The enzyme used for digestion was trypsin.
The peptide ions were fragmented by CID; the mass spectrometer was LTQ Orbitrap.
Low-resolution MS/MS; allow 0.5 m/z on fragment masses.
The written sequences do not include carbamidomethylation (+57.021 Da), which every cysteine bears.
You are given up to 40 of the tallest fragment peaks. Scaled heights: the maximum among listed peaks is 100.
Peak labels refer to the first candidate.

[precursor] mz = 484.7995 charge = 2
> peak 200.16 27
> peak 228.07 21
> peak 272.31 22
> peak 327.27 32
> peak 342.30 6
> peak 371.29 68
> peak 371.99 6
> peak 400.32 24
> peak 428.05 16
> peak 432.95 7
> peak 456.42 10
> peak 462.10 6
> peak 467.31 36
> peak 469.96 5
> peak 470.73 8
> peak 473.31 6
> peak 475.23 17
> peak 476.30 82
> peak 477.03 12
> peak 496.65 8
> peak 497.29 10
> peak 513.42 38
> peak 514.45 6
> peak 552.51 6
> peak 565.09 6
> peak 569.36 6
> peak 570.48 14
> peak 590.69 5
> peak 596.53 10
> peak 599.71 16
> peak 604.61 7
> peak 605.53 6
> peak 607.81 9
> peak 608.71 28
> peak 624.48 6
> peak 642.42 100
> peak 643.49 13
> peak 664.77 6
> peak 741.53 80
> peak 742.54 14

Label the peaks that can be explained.
a2 (200.16) | b2 (228.07) | b3 (327.27) | y6++ (371.29) | y3 (400.32) | b4 (456.42) | y4 (513.42) | y4 iso1 (514.45) | b5 (569.36) | y5-H2O (624.48) | y5 (642.42) | y5 iso1 (643.49) | y6 (741.53) | y6 iso1 (742.54)

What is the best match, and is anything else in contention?
VQVEIPKR (fairly high)

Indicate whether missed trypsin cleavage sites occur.
1, namely after K7.

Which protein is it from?
Uncharacterized protein (PHAVU_002G2573000g, V7CQZ2, Phaseolus vulgaris), residues 406 to 413.